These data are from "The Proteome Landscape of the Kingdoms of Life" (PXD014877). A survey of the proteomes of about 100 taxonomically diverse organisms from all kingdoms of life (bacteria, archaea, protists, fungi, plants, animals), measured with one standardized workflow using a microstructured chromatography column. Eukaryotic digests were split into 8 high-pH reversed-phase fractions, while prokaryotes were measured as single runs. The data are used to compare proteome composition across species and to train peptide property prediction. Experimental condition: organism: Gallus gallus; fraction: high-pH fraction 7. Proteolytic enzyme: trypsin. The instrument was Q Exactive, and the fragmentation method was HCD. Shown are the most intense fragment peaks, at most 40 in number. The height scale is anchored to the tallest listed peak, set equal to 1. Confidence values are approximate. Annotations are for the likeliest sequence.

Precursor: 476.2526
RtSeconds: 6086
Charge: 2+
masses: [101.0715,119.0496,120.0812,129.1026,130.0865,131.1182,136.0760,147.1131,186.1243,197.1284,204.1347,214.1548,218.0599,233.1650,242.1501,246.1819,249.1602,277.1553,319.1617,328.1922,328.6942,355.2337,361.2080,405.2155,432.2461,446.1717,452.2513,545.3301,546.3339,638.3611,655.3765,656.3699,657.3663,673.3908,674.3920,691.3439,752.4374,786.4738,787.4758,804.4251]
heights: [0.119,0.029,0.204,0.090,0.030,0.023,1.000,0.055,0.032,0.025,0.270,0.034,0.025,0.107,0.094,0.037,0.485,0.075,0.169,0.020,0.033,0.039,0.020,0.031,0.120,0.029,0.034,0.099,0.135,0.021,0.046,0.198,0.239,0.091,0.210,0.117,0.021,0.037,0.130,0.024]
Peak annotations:
  147.11 y1 +K
  246.18 y2 +V
  361.21 y3 +D
  691.34 y6 +GC[Carbamidomethyl]I
  804.43 y7 +L
  129.10 y1-H2O
  130.09 y1-NH3
  233.17 a2
  120.08 immonium F
Best match: FLGC[Carbamidomethyl]IDVK
Assignment confidence: 0.90
Chemical formula: C43H70N10O12S
Monoisotopic mass: 950.4895 Da
Error: +1.2 ppm
Bond coverage: 5 of 7
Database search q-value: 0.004
Species: Gallus gallus